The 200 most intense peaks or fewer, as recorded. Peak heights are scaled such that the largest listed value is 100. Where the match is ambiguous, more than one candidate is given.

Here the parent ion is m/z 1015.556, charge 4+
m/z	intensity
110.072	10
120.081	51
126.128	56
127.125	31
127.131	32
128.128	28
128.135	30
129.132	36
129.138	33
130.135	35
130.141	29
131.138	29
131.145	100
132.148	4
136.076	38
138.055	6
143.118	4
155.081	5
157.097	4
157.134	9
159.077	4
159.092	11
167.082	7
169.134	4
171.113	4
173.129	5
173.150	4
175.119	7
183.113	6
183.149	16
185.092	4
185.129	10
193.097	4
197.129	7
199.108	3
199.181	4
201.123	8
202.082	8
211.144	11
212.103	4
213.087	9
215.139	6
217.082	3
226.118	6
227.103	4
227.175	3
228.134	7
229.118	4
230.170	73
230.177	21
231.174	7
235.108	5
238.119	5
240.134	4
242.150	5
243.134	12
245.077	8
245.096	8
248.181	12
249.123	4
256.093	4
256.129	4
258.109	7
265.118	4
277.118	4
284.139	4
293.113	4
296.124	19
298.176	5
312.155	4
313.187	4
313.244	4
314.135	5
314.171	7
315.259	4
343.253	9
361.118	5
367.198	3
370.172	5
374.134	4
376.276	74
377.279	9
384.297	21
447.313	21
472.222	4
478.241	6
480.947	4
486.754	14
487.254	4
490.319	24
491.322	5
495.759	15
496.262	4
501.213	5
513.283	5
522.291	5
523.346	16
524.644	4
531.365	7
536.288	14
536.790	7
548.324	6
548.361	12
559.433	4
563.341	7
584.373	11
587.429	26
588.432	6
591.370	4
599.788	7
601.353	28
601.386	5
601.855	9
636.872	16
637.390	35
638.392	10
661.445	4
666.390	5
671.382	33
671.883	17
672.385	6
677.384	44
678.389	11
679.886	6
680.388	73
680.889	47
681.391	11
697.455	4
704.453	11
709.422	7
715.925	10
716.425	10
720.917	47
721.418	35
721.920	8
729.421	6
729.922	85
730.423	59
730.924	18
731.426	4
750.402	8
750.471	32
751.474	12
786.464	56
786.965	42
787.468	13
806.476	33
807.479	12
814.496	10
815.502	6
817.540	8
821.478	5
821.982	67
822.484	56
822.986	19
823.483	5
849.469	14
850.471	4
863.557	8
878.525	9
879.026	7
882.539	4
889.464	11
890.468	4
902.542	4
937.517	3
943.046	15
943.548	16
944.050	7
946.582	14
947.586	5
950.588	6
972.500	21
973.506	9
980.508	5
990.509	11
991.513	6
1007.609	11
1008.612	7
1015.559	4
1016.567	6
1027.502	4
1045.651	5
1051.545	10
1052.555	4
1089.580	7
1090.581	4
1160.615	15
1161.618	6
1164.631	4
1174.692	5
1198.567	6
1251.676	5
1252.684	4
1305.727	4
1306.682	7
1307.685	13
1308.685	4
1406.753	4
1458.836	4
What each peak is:
mz,ion
376.276,y1
490.319,y2
637.390,y3
750.471,y4
863.557,y5
950.588,y6
1007.609,y7
1251.676,y9
587.429,b1
601.353,b7²⁺
636.872,b8²⁺
680.388,b9²⁺
1458.836,b10
729.922,b10²⁺
786.464,b11²⁺
821.982,b12²⁺
878.525,b13²⁺
943.046,b14²⁺
671.382,b9-H2O²⁺
720.917,b10-H2O²⁺
559.433,a1
1015.559,prec⁴⁺
157.134,internal IA-CO
159.077,internal AS
171.113,internal PT-CO
173.129,internal SI-CO
183.113,internal SI-H2O
185.129,internal IA
199.108,internal PT
199.181,internal LL-CO
201.123,internal SI
202.082,internal NS
215.139,internal LE-CO
217.082,internal DE-CO
227.175,internal LL
228.134,internal LN
243.134,internal LE
245.077,internal DE
249.123,internal TF
265.118,internal YE-CO
277.118,internal EF
293.113,internal YE
314.171,internal ALE
120.081,imm. F
136.076,imm. Y
230.170,cleaved tag
126.128,reporter
127.125,reporter
127.131,reporter
128.128,reporter
128.135,reporter
129.132,reporter
129.138,reporter
130.135,reporter
130.141,reporter
131.138,reporter
131.145,reporter
132.148,reporter+i
231.174,cleaved tag+i
377.279,y1+i
491.322,y2+i
588.432,b1+i
601.855,b7²⁺+i
638.392,y3+i
671.883,b9-H2O²⁺+i
672.385,b9-H2O²⁺+2i
680.889,b9²⁺+i
681.391,b9²⁺+2i
721.418,b10-H2O²⁺+i
721.920,b10-H2O²⁺+2i
730.423,b10²⁺+i
730.924,b10²⁺+2i
731.426,b10²⁺+3i
751.474,y4+i
786.965,b11²⁺+i
787.468,b11²⁺+2i
822.484,b12²⁺+i
822.986,b12²⁺+2i
823.483,b12²⁺+3i
879.026,b13²⁺+i
943.548,b14²⁺+i
944.050,b14²⁺+2i
1008.612,y7+i
1252.684,y9+i
Rank 1: [+229.1629]-K[+229.1629]PPTFGDASVIALELLNSGYEFDEGSIIFNK[+229.1629]
Certainty: 0.99
Chemical formula: C179[13C]12H295N38[15N]3O55
Share of listed intensity explained: 67%
Organism: Homo sapiens
Neutral mass: 4058.195 Da

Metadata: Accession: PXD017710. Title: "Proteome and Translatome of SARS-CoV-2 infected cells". The sample was obtained from Homo sapiens. Protein cleavage by trypsin. The measurements used Q Exactive HF as the mass spectrometer and HCD for fragmentation.